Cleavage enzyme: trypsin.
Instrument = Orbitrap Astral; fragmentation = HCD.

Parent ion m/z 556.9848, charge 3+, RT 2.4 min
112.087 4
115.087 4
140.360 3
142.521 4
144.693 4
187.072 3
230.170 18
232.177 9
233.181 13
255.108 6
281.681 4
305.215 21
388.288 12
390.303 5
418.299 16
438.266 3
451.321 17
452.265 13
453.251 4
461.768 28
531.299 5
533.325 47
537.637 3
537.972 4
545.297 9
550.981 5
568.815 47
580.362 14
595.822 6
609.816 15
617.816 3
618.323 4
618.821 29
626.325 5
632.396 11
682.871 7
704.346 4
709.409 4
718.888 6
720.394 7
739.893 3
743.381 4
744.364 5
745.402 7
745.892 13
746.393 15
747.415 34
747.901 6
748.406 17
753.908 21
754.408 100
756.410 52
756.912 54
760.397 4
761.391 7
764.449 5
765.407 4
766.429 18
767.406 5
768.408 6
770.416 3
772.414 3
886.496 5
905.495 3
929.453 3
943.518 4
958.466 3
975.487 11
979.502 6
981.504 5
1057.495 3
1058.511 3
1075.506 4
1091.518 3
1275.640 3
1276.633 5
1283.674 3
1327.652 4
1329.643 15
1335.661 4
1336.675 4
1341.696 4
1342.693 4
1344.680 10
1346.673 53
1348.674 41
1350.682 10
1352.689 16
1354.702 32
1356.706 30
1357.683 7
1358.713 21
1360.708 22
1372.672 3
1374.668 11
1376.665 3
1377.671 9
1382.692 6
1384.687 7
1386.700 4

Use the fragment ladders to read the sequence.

The uncharged mass of the precursor at m/z 556.9848 (3+) is 1667.933 Da.

From a start of water plus a proton (19.018), the y ions read from the C-terminal end:
y1 451.321: +432.303 = K(+304.21)
y2 580.362: +129.041 = E
y3 709.409: +129.047 = E
y4 766.429: +57.020 = G
Last y ion to whole peptide (MH+): 902.51 = residues not identified by this step

b series, N-terminal residue first, counted from a proton (1.007):
b1 418.299: +417.292 = L/I with the terminal +304.21
b2 533.325: +115.026 = D
b3 632.396: +99.071 = V
b4 747.415: +115.019 = D

Between the cleavages of b 747.415 and y 766.429, by the precursor mass: 156.10 = R

Answer: the peptide is (+304.21)-IDVDRGEEK(+304.21), with calculated mass 1667.934 Da. The steps do not tell L from I, so the letters chosen there are not shown by the ladders.

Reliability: almost certain
Peak assignments:
- 112.087: imm R-17
- 281.681: y2-18^2
- 305.215: whole tag
- 390.303: a1
- 418.299: b1
- 451.321: y1
- 452.265: b5^2
- 453.251: y5-17^2
- 461.768: y5^2
- 533.325: b2
- 545.297: b7^2
- 550.981: precursor-18^3
- 568.815: y7^2
- 580.362: y2
- 609.816: b8^2
- 617.816: y8-17^2
- 618.323: y8-17^2 isotope
- 626.325: y8^2
- 632.396: b3
- 709.409: y3
- 747.415: b4
- 766.429: y4
- 886.496: b5-17
- 905.495: y5-17
- 943.518: b6-17